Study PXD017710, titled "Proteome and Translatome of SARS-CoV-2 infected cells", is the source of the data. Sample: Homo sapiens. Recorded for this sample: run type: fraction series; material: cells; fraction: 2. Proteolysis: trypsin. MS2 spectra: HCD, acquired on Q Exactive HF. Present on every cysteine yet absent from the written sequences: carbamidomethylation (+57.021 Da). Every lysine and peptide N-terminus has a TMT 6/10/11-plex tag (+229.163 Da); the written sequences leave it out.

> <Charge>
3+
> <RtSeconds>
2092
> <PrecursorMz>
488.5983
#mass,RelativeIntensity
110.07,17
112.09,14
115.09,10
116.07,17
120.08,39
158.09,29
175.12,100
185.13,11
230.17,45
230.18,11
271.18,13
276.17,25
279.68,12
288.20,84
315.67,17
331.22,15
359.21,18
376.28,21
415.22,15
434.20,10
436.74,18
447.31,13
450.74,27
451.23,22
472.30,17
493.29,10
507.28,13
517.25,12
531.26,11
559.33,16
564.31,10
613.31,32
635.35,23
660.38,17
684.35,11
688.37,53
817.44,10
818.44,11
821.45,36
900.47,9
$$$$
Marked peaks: 175.12 = y1+ | 451.23 = y3+ | 564.31 = y4+ | 635.35 = y5+ | 359.21 = b1+ | 315.67 = b3++ | 415.22 = b5++ | 900.47 = b6+ | 450.74 = b6++ | 507.28 = b7++ | 158.09 = y1-NH3+ | 434.20 = y3-NH3+ | 613.31 = b3-NH3+ | 684.35 = b4-NH3+ | 331.22 = a1+ | 185.13 = AI internal | 112.09 = immonium R-NH3 | 120.08 = immonium F | 230.17 = whole tag
Call: ERDAQAIFER - 0.99
Modified residues: only the fixed ones
Molecular formula: C60[13C]4H103N18[15N]O20
Error: -0.0 ppm
Share of listed intensity explained: 52%
Bonds covered: 6 of 9
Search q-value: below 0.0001
Observed mass: 1462.773 Da
Residues whose order the peaks leave open: R2-D3, A4-Q5, F8-E9